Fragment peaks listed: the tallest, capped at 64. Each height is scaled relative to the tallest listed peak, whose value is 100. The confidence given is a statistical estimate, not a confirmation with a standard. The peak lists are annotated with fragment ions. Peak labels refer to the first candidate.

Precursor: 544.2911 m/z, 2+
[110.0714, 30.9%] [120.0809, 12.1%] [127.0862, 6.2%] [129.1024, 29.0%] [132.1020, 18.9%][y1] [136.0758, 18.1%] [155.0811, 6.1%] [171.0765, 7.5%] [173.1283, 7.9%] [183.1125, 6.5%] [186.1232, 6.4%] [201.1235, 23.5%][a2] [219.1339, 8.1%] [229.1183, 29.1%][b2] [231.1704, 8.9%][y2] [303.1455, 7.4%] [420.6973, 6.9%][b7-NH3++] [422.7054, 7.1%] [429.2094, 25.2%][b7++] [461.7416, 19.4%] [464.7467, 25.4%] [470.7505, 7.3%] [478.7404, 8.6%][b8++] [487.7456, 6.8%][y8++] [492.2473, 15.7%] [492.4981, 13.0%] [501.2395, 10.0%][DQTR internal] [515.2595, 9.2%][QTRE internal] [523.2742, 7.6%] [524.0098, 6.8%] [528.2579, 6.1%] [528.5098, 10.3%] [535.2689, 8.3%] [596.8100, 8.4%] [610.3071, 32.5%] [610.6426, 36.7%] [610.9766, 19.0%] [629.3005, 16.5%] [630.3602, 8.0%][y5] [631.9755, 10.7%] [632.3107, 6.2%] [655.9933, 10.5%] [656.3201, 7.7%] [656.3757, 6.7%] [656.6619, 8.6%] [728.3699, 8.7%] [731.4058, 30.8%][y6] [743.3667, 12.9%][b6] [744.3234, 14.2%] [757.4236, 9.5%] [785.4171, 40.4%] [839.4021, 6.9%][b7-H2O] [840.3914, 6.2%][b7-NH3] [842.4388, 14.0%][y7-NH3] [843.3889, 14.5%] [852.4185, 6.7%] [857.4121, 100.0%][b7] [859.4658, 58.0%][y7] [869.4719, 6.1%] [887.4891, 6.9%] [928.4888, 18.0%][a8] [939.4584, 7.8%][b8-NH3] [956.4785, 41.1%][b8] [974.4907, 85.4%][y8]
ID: IDQTRENVL
ID confidence: near certain
Mass error: +0.7 ppm; Matched intensity: 50%; Cleavages seen: 7 of 8; Species: Homo sapiens; Residues whose order the peaks leave open: R5-E6

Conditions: The sample is from Homo sapiens. Sample details: extract: HLA-I bound peptides (immunoprecipitation). No protease was used to prepare these peptides. MS/MS on Orbitrap Fusion Lumos, fragmentation by HCD.